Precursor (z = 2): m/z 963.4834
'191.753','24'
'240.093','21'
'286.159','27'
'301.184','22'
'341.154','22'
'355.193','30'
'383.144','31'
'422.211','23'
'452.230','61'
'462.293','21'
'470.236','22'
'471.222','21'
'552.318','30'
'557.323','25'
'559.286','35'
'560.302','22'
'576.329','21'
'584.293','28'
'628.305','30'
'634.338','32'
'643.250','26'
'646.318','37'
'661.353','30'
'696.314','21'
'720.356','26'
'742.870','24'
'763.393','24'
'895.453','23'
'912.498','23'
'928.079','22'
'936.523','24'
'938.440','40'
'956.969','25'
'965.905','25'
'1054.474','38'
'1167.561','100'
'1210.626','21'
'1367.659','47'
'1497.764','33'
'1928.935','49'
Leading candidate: WVTTASLLDYDTVAGADK [90%]
Modifications: none
Precursor error: +5.4 ppm
Protein match: Splicing factor 3B subunit 3 (SF3B3, Q15393)
Measured neutral mass: 1924.952 Da
Annotation:
y6 560.302
y7 661.353
y10 1054.474
y11 1167.561
y13 1367.659
b2 286.159
b5 559.286
b6 646.318
b4-H2O 470.236
b6-H2O 628.305

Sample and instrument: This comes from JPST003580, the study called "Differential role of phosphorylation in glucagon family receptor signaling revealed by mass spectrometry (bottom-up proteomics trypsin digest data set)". Species: Homo sapiens. Recorded for this sample: strain: FreeStyle 293-F; material: cells; treatment: biotinylated GCGR agonist; dose: 1 µM; time: 10 min. Digestion protease: trypsin.